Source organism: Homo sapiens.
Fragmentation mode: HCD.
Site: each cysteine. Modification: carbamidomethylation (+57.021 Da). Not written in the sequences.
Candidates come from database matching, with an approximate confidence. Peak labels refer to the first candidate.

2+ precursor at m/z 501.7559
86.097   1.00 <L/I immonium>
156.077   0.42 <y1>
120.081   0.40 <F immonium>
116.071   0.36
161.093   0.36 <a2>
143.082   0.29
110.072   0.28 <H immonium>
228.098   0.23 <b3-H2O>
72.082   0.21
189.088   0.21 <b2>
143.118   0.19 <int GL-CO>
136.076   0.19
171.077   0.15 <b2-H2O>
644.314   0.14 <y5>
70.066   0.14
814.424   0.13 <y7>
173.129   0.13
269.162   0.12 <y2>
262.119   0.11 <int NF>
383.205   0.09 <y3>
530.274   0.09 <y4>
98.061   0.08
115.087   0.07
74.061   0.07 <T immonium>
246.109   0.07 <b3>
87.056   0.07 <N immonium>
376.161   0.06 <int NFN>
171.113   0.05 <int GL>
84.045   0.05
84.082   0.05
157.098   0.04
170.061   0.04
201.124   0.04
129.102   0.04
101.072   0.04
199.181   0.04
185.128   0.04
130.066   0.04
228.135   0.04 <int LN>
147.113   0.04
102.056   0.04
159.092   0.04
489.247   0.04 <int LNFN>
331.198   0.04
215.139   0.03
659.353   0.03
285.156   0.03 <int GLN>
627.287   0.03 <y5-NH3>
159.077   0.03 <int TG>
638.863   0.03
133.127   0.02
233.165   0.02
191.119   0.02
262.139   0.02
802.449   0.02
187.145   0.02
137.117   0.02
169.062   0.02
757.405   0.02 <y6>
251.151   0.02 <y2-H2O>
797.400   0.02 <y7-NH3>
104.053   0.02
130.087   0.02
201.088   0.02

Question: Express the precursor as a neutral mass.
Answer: (m/z − 1.00728) × 2 = 1001.497 Da.

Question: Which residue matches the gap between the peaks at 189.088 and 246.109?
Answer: A residue mass of 57.021, that of glycine (G), matches the observed gap of 57.021.

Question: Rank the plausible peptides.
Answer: STGLNFNLH, high, 99%

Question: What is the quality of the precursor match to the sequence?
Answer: Calculation gives m/z 501.7538, hence an error of +4.2 ppm.

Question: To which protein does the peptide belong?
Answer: Histone PARylation factor 1 (HPF1, Q9NWY4), residues 97 to 105.

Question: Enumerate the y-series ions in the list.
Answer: y1, y2, y3, y4, y5, y6 and y7.

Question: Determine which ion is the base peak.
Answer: You are looking at L/I immonium at m/z 86.097, which corresponds to the immonium ion of leucine or isoleucine.